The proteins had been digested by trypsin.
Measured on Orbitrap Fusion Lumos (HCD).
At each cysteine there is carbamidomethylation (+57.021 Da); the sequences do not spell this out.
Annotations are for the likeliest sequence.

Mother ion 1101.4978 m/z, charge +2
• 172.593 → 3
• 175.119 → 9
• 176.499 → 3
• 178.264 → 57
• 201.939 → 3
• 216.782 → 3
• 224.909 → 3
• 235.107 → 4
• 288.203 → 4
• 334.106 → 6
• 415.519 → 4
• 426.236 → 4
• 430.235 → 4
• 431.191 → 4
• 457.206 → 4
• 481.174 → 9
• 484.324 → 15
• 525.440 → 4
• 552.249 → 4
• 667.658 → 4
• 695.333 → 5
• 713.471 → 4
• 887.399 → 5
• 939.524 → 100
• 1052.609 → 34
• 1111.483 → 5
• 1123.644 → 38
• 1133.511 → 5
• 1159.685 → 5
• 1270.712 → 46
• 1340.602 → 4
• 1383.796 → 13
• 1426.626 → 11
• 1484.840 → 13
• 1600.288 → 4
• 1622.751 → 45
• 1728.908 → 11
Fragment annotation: 175.119 is y1 | 235.107 is b2 | 481.174 is b4 | 695.333 is y5 | 1111.483 is y9 | 1426.626 is y12 | 1622.751 is y14
Proposed peptides:
1. FSMDVPVSDLAETDEIYDR - good
Modifications: none
Mass error: -1.1 ppm
Intensity explained: 18%
Source protein: Ankyrin 2 (ANK2, A0A2I3MZ30)
Location: 2912-2930
Order not shown by the fragments: F1-S2, M3-D4, P6-V7, S8-L10, A11-D14, E15-D18